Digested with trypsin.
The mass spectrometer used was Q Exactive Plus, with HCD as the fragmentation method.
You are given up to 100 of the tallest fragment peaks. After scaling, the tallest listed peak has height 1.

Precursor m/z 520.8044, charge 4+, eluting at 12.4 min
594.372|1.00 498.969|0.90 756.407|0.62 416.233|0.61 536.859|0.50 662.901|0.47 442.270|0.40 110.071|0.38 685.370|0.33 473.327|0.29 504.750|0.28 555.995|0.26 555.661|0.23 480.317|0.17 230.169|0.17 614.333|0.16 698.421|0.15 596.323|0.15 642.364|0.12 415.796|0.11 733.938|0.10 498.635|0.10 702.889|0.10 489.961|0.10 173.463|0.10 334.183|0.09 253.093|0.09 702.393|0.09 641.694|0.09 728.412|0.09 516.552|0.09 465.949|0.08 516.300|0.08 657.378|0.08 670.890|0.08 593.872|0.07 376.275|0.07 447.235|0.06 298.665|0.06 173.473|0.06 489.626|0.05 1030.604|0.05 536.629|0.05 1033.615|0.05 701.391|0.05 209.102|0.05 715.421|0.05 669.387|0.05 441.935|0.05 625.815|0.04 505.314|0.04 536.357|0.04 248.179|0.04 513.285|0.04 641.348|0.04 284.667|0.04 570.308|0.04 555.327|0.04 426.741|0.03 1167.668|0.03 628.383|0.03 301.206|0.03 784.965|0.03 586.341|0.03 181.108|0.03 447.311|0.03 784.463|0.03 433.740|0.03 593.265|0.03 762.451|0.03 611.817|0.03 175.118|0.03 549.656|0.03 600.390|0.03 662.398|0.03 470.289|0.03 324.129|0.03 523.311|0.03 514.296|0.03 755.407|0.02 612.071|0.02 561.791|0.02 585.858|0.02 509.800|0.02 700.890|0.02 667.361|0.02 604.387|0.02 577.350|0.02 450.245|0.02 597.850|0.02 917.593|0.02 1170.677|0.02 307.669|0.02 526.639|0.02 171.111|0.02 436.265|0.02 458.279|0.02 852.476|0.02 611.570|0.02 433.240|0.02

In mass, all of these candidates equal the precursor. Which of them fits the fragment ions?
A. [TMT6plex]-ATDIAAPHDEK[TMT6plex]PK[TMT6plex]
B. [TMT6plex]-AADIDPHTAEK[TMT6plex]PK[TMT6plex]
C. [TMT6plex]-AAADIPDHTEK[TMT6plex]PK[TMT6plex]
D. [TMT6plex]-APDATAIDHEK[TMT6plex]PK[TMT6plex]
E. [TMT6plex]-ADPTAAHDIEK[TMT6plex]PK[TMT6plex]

E
b and y ions with a match: 8 for A, 7 for B, 7 for C, 16 for D and 25 for E.

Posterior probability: 99%
Annotated peaks:
| m/z | ion |
|---|---|
| 110.07 | H immonium |
| 181.11 | int. AH-CO |
| 209.10 | int. AH |
| 230.17 | intact tag |
| 253.09 | int. HD |
| 301.21 | b1 |
| 324.13 | int. AHD |
| 376.28 | y1 |
| 415.80 | y3(2+) |
| 416.23 | b2 |
| 442.27 | y7(3+) |
| 447.24 | b7(2+) |
| 465.95 | y8(3+) |
| 473.33 | y2 |
| 480.32 | y4(2+) |
| 489.63 | y9(3+) |
| 504.75 | b8(2+) |
| 513.29 | b3 |
| 516.30 | precursor-H2O(4+) |
| 516.55 | precursor-NH3(4+) |
| 523.31 | y10(3+) |
| 536.63 | b11(3+) |
| 536.86 | y5(2+) |
| 555.66 | y11(3+) |
| 556.00 | y11(3+) iso1 |
| 585.86 | y6-NH3(2+) |
| 586.34 | a4 |
| 593.27 | int. PTAAHD |
| 594.37 | y6(2+) |
| 596.32 | b4-H2O |
| 600.39 | int. IEK[TMT6plex] |
| 614.33 | b4 |
| 625.82 | b10(2+) |
| 657.38 | a5 |
| 662.90 | y7(2+) |
| 667.36 | b5-H2O |
| 685.37 | b5 |
| 698.42 | y8(2+) |
| 715.42 | int. DIEK[TMT6plex] |
| 728.41 | a6 |
| 733.94 | y9(2+) |
| 756.41 | b6 |
| 784.46 | y10(2+) |
| 784.97 | y10(2+) iso1 |